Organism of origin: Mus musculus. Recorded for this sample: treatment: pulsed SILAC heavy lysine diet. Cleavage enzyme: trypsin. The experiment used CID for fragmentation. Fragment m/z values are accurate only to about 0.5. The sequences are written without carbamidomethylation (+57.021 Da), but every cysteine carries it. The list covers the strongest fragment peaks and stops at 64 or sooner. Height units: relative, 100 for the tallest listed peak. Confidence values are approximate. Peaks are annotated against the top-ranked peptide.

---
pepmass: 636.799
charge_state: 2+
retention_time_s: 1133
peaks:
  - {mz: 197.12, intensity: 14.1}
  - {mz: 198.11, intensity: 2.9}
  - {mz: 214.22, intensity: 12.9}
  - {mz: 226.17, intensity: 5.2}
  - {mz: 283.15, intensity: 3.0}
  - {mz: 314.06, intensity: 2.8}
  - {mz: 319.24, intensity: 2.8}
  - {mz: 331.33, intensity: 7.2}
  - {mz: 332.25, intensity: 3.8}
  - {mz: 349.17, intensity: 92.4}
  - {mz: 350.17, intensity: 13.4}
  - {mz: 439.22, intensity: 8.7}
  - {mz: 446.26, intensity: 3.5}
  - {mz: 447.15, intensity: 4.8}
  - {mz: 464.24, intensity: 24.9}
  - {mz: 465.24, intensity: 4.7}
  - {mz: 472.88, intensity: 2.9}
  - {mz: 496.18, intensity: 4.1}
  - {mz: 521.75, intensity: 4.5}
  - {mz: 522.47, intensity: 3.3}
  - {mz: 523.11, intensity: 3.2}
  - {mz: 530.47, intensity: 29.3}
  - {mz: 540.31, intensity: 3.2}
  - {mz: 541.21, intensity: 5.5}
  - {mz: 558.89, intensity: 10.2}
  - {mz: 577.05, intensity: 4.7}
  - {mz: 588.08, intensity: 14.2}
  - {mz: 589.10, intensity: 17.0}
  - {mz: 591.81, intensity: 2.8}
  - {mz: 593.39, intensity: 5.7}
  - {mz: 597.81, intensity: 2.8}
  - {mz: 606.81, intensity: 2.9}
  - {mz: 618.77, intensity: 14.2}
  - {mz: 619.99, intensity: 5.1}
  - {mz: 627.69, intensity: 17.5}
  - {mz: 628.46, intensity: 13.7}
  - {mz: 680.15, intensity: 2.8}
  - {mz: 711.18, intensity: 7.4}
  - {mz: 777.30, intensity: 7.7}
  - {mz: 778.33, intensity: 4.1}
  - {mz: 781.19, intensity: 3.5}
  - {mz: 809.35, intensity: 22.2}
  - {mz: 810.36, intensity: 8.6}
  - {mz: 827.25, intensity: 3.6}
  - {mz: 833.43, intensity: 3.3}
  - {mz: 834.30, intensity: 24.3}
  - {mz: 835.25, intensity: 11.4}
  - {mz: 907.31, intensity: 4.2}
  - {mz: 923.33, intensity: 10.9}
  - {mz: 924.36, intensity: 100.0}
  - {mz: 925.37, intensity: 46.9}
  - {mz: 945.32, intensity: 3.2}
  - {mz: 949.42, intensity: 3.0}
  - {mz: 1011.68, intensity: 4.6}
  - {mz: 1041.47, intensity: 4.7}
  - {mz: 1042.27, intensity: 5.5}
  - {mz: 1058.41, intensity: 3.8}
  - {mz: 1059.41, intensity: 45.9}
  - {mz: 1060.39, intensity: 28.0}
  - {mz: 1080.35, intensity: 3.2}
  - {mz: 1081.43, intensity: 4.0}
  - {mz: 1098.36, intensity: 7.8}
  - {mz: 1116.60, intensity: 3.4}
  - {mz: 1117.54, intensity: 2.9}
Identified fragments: 349.17 is y3 +SSR | 464.24 is y4 +D | 680.15 is y6 +SQ(deam) | 777.30 is y7 +P | 834.30 is y8 +G | 1059.41 is y10 +PQ | 530.47 is y10++ | 214.22 is b2 +GR | 439.22 is b4 +PQ | 496.18 is b5 +G | 809.35 is b8 +PSQ(deam) | 924.36 is b9 +D | 1098.36 is b11 +SS | 446.26 is y4-H2O | 447.15 is y4-NH3 | 945.32 is y9-NH3 | 1041.47 is y10-H2O | 197.12 is b2-NH3 | 907.31 is b9-NH3 | 1080.35 is b11-H2O | 1081.43 is b11-NH3 | 283.15 is a3 | 627.69 is p-H2O++ | 350.17 is y3 isotope | 465.24 is y4 isotope | 778.33 is y7 isotope | 810.36 is b8 isotope | 835.25 is y8 isotope | 925.37 is b9 isotope | 1060.39 is y10 isotope
Peptide: GRPQGPSQ(deam)DSSR
Posterior probability: 0.98
Runners-up: none found
Formula: C49H81N19O21
Calculated mass: 1271.5854 Da
Backbone bonds with an ion: 7 of 11
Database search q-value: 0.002
Protein match: Filaggrin-2 (Flg2, Q2VIS4)
Organism: Mus musculus
Residues whose order the peaks leave open: G1-R2, P3-Q4, S7-Q8